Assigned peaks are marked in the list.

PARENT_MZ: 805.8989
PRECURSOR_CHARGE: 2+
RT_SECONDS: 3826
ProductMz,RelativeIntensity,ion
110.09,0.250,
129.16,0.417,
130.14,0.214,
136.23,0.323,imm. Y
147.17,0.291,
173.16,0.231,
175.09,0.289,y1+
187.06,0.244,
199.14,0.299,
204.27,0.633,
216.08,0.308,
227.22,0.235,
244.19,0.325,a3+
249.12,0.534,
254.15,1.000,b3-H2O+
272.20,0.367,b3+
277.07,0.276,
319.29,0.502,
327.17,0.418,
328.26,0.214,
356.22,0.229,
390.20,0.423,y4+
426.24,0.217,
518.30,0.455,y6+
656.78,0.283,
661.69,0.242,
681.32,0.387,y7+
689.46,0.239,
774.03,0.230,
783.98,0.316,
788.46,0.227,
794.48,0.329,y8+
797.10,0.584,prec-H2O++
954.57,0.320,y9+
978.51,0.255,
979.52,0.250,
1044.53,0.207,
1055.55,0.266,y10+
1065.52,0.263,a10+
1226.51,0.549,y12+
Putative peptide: ASIIGNTC[Carbamidomethyl]LYGATGGR
Estimated probability: 99%
PTMs: carbamidomethylation on C8; Elemental formula: C67H111N21O23S; Calculated monoisotopic mass: 1609.7882 Da; Backbone bonds with an ion: 9 of 15; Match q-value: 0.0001; Precursor neutral mass: 1609.783 Da

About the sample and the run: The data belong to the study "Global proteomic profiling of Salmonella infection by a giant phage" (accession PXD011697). Sample conditions: organism: Salmonella enterica serovar Typhimurium; material: cells; medium: M9CA medium with glucose. For digestion, trypsin was used. The instrument was Orbitrap Fusion Lumos. Fragment tolerance: 0.5 m/z.